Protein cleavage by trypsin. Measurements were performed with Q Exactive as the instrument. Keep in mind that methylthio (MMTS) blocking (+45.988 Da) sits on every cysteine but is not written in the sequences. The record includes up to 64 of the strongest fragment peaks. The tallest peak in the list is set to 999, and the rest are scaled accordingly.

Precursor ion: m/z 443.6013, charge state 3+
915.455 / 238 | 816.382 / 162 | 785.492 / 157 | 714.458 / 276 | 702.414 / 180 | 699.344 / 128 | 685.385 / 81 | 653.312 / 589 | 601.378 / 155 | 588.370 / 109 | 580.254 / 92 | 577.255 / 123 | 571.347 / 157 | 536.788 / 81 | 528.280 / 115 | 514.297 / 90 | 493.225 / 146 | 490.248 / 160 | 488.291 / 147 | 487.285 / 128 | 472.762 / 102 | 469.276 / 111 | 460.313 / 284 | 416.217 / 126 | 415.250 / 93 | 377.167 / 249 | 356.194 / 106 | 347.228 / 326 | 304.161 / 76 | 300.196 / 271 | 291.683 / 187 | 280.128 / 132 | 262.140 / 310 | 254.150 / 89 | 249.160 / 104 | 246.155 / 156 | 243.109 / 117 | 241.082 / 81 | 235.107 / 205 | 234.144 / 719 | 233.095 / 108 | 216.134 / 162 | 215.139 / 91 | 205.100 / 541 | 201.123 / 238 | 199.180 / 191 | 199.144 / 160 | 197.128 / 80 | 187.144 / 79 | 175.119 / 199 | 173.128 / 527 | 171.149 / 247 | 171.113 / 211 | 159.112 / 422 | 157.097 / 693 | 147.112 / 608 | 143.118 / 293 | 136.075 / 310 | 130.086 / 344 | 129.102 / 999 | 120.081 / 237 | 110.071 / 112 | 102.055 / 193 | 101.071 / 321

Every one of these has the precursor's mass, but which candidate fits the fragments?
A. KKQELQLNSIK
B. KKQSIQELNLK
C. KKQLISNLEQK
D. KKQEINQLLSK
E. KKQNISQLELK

KKQEINQLLSK (D). Matched b and y ions: 5 for A, 2 for B, 2 for C, 8 for D and 2 for E.

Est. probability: 0.99
Fragment matches: imm. Q (101.07) | imm. E (102.06) | b(2)(2+) (129.10) | y(1)-NH3 (130.09) | y(1) (147.11) | y(2)-H2O (216.13) | y(2) (234.14) | y(3) (347.23) | INQ internal (356.19) | y(4) (460.31) | INQL internal (469.28) | b(4) (514.30) | y(5)-NH3 (571.35) | y(5) (588.37) | y(6)-NH3 (685.39) | y(6) (702.41)